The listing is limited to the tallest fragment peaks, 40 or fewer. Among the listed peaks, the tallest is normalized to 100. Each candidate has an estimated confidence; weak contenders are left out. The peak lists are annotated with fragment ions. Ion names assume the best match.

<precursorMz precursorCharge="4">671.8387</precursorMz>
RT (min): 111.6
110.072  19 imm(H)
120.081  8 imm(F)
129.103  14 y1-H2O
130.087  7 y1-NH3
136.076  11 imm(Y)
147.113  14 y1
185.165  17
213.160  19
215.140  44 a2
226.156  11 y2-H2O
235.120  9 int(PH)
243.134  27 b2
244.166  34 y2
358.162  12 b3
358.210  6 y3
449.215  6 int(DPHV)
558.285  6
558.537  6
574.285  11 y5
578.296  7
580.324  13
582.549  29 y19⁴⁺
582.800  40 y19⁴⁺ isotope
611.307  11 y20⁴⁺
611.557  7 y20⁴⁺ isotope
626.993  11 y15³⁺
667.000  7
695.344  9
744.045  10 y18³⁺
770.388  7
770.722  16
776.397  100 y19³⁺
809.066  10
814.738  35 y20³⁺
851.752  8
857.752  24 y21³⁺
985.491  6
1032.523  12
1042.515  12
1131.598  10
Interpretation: LEDPHVDIIRRGDFFYHSENPK
Estimated probability: 90%
Runners-up: none
Modified residues: none
Formula: C121H178N34O36
Calculated monoisotopic mass: 2683.3143 Da
Bonds covered: 9 of 21
Stretches of unproven order: H5-D7, I8-H17, S18-E19

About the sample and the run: Species: Homo sapiens. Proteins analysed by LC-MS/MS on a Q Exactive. The sample: method: Q Exactive, LC-MS/MS. The protease used was trypsin. Frag. method: HCD.